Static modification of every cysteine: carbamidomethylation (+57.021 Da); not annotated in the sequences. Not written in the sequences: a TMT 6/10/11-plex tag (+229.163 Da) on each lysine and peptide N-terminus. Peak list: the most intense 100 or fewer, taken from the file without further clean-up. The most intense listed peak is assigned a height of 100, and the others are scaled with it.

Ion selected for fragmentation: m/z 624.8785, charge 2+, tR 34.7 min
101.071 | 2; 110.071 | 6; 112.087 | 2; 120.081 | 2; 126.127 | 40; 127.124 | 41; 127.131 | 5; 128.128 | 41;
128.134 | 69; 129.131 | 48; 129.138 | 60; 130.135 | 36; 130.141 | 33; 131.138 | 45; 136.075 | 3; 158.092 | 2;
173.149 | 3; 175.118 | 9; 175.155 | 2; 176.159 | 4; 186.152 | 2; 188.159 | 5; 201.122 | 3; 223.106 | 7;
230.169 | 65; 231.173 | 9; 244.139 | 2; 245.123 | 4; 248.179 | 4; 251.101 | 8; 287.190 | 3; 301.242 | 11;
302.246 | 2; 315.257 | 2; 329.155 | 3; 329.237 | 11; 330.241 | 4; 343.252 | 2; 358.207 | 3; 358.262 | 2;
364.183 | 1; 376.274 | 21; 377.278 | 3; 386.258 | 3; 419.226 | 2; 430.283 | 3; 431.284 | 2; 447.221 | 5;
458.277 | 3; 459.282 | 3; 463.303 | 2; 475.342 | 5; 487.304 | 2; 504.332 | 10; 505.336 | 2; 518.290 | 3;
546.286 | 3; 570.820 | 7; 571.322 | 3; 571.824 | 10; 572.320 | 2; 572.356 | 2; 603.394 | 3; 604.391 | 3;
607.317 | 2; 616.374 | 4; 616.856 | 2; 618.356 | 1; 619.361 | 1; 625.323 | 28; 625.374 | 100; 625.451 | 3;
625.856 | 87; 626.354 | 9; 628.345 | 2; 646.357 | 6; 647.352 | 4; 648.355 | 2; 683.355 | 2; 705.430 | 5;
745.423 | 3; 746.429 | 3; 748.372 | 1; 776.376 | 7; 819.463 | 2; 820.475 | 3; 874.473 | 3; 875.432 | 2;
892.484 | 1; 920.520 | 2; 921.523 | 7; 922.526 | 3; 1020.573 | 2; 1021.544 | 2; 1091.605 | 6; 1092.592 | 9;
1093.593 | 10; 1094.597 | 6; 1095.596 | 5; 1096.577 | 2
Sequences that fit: {"VTSEVQK": "95%"}
Mods: only the fixed ones | Mass error: -5.3 ppm | Intensity explained: 56% | From protein: DNA polymerase alpha catalytic subunit (Pola1, P33609) | Location: 886-892 | Protein's organism: Mus musculus | Precursor neutral mass: 1247.742 Da | Order taken from the database: S3-E4
Fragment matches: tag reporter (128.134) | tag ion (230.169) | tag reporter (129.138) | tag reporter (129.131) | tag reporter (131.138) | tag reporter (127.124) | tag reporter (128.128) | tag reporter (126.127) | tag reporter (130.135) | tag reporter (130.141) | y1 (376.274) | b1 (329.237) | a1 (301.242) | y2 (504.332) | tag ion M+1 (231.173) | b4 (646.357) | tag reporter (127.131) | b1 M+1 (330.241) | y1 M+1 (377.278) | b2 (430.283) | y3 (603.394) | y4-NH3^2+ (358.207) | b5 (745.423) | y2 M+1 (505.336) | immonium Q (101.071) | y6 (920.520) | a1 M+1 (302.246) | y2-NH3 (487.304) | b2 M+1 (431.284) | b4-H2O (628.345) | y1-H2O (358.262) | y5 (819.463)

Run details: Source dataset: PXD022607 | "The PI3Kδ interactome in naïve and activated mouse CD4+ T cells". In terms of species, the sample is from Mus musculus. Sample conditions: material: CD4+ T cell blasts; extract: streptavidin affinity purification; mixed: p110δ-AviTag vs control pull-down, unstimulated vs TCR-stimulated. For digestion, trypsin was used. Setup: Q Exactive Plus, HCD.